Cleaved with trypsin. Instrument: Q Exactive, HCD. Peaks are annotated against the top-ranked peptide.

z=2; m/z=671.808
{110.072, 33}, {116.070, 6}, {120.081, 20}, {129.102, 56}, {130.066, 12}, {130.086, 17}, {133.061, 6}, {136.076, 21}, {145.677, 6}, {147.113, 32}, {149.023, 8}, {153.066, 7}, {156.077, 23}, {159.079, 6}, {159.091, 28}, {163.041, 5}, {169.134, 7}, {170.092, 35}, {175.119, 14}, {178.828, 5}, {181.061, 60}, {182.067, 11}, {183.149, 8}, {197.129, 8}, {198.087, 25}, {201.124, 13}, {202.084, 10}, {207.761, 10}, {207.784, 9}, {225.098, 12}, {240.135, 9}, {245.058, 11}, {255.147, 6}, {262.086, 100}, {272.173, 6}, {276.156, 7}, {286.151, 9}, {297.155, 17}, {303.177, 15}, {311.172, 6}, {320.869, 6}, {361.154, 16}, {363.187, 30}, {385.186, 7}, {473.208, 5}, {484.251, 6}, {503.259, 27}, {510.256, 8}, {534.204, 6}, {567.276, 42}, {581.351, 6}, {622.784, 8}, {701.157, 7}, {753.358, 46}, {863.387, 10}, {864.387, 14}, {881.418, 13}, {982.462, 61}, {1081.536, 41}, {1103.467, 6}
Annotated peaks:
b2 262.086
y8 982.462
y1-18 129.102
y6 753.358
y5 567.276
y9 1081.536
y1 147.113
y3 363.187
Imm-W 159.091
b2-64 198.087
Imm-F 120.081
b3-64 297.155
y1-17 130.086
b3 361.154
y7-17 864.387
VT internal 201.124
y7 881.418
b2-17 245.058
y4 510.256
y2 276.156
Proposed peptide: NM[Oxidation]VTQWGFSEK
Certainty: near certain
Calculated monoisotopic mass: 1341.6023 Da
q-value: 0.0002